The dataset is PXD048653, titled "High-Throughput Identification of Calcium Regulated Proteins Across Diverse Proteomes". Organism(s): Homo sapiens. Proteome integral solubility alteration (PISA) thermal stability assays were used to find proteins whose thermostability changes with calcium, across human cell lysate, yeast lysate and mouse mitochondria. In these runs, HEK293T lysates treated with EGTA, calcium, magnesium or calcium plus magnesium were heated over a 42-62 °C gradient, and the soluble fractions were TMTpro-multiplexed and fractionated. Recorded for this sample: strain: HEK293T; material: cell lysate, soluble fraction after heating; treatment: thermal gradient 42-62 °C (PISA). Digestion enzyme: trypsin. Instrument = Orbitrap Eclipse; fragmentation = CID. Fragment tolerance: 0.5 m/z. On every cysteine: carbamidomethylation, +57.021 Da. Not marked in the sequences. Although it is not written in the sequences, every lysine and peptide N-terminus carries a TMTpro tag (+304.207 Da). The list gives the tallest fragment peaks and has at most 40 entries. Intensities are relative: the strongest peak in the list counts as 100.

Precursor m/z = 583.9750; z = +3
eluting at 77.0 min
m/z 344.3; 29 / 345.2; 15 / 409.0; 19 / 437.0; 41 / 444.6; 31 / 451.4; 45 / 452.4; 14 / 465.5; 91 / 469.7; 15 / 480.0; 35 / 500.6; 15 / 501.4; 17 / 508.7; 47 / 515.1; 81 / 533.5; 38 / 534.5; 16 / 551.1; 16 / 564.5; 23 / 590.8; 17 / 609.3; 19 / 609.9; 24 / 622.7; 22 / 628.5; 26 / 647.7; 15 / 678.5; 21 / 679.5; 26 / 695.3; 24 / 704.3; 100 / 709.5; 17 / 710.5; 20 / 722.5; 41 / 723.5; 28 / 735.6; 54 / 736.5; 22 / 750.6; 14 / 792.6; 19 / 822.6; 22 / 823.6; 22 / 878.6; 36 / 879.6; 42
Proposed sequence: IDAMHGVMGPYVR (almost certain)
Modified residues: only the fixed ones
Calculated mass: 1748.9027 Da
Precursor error: +0.3 ppm
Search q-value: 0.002
Protein: Phosphoglucomutase-like protein 5 (PGM5, Q15124)
Position in protein: 227-239
Observed mass: 1748.903 Da
Order not fixed by the main ion series: I1-D2, A3-M4, M8-R13
Assignments:
| m/z | ion |
|---|---|
| 722.5 | y6 |
| 878.6 | y8 |
| 508.7 | y9 2+ |
| 533.5 | b2 |
| 735.6 | b4 |
| 437.0 | b5 2+ |
| 465.5 | b6 2+ |
| 515.1 | b7 2+ |
| 609.3 | b9 2+ or y11 2+ |
| 736.5 | b4 isotope |